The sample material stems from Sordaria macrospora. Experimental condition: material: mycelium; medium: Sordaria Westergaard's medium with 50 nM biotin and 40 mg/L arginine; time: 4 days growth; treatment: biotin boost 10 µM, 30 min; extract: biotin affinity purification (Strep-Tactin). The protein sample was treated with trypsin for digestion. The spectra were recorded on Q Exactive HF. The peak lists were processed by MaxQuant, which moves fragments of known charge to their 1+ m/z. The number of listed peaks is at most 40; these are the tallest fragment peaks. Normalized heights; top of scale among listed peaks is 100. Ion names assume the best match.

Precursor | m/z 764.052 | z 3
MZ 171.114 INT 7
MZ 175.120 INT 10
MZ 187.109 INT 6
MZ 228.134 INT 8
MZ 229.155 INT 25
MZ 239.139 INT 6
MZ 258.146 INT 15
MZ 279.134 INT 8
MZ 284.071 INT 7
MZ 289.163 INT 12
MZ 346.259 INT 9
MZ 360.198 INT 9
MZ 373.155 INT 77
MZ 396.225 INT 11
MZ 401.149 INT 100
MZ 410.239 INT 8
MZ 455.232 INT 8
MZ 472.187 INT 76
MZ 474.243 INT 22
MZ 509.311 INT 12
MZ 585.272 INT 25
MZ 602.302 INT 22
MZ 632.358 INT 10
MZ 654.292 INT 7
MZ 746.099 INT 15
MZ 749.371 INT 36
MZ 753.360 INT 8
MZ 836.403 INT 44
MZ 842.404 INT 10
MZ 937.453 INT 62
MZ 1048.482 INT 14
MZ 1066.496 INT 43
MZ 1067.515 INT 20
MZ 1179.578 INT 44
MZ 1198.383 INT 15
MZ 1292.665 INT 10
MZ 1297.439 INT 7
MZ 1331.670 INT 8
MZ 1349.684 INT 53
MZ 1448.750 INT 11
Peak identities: y1 175.120; y3 289.163; y4 360.198; y5 474.243; y6 602.302; y7 749.371; y8 836.403; y9 937.453; y10 1066.496; y11 1179.578; y12 1292.665; y13 1349.684; y14 1448.750; b4 401.149; b5 472.187; b6 585.272; b9 842.404; y10-H2O 1048.482; y13-H2O 1331.670; b3-H2O 284.071; b7-H2O 654.292; b8-H2O 753.360; a4 373.155; int VA 171.114; int SV 187.109; int GVA 228.134; int TGV 258.146
Putative peptide: C[+39.9949]TGVALSVAVGLLETSFQNAGGR
Reliability: 70%
Precursor neutral mass: 2289.134 Da